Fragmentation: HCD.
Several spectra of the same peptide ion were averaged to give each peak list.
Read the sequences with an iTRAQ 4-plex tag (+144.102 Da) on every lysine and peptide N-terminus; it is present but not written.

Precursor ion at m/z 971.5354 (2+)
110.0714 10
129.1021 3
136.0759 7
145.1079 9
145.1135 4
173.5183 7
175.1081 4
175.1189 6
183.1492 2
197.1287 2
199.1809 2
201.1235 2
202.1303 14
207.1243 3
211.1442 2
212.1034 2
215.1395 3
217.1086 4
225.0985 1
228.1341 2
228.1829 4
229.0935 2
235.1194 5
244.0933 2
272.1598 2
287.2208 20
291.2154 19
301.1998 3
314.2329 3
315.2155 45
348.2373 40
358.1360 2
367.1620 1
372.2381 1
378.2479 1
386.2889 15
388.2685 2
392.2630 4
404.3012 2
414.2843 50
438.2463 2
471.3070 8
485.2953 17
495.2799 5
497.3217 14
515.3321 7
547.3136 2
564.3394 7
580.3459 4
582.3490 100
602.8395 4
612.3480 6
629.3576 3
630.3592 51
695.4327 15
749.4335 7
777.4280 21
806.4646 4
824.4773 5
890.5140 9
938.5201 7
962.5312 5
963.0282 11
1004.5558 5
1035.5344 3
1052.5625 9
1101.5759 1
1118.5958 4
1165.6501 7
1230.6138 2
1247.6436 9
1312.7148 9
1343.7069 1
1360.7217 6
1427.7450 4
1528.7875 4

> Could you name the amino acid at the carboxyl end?
K = lysine.

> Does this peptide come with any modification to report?
None.

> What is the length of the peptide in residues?
15 residues.

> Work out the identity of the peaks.
291.2154 is y1 +K, 348.2373 is y2 +G, 485.2953 is y3 +H, 582.3490 is y4 +P, 695.4327 is y5 +L, 824.4773 is y6 +E, 938.5201 is y7 +N, 1052.5625 is y8 +N, 1165.6501 is y9 +L, 1312.7148 is y10 +F, 1427.7450 is y11 +D, 1528.7875 is y12 +T, 202.1303 is b1 +G, 315.2155 is b2 +I, 414.2843 is b3 +V, 515.3321 is b4 +T, 630.3592 is b5 +D, 777.4280 is b6 +F, 890.5140 is b7 +L, 1004.5558 is b8 +N, 1118.5958 is b9 +N, 1247.6436 is b10 +E, 1360.7217 is b11 +L, 564.3394 is y4-H2O, 806.4646 is y6-H2O, 1035.5344 is y8-NH3, 497.3217 is b4-H2O, 612.3480 is b5-H2O, 1101.5759 is b9-NH3, 1230.6138 is b10-NH3, 1343.7069 is b11-NH3, 287.2208 is a2, 386.2889 is a3, 749.4335 is a6, 962.5312 is precursor-H2O++, 963.0282 is precursor-NH3++, 183.1492 is LP-CO internal, 201.1235 is VT internal, 207.1243 is PH-CO internal, 211.1442 is LP internal, 228.1341 is LN internal, 229.0935 is NN internal, 235.1194 is PH internal, 244.0933 is NE internal, 358.1360 is NNE internal, 110.0714 is imm H, 145.1079 is whole tag

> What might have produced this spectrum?
GIVTDFLNNELPHGK [very high]